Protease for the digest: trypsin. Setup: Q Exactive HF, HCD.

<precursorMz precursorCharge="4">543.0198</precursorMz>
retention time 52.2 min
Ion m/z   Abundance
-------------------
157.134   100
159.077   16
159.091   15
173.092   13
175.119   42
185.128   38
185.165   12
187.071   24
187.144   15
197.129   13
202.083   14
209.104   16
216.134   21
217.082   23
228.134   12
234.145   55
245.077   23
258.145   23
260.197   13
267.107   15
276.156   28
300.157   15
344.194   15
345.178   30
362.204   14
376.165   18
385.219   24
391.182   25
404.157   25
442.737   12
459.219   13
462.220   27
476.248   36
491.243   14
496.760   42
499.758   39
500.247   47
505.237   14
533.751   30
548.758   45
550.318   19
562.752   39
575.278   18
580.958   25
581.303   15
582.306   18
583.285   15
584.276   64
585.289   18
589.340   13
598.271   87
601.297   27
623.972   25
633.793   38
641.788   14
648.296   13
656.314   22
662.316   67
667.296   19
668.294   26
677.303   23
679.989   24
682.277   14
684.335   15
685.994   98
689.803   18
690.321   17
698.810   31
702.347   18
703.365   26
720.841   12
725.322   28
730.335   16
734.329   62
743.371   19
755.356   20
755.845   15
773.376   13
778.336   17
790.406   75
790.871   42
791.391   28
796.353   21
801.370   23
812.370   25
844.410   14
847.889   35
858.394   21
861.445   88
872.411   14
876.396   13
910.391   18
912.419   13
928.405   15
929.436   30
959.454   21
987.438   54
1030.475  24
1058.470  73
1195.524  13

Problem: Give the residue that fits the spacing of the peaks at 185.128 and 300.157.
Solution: Observed 115.029, residue mass 115.027, matched to aspartate (D).

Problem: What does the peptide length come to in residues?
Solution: 19 residues.

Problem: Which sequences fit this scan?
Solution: LADELRSEQEHASNLNQSK (prob. 0.99)

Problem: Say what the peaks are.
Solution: 157.134 (a2), 173.092 (y3-NH3^2), 185.128 (b2), 216.134 (y2-H2O), 234.145 (y2), 300.157 (b3), 344.194 (y3-H2O), 345.178 (y3-NH3), 362.204 (y3), 459.219 (y4-NH3), 462.220 (y12^3), 476.248 (y4), 491.243 (y9-NH3^2), 499.758 (y9^2), 580.958 (y15^3), 623.972 (y16^3), 662.316 (y17^3), 685.994 (y18^3), 703.365 (y6), 773.376 (y7-NH3), 790.406 (y7), 790.871 (b14^2), 844.410 (y8-NH3), 861.445 (y8), 959.454 (b17-H2O^2)

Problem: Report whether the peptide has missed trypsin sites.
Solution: 1: after R6.

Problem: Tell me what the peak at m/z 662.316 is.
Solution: The ion y17^3 gives the peak at m/z 662.316; it corresponds to the last 17 residues (DELRSEQEHASNLNQSK), charge 3+.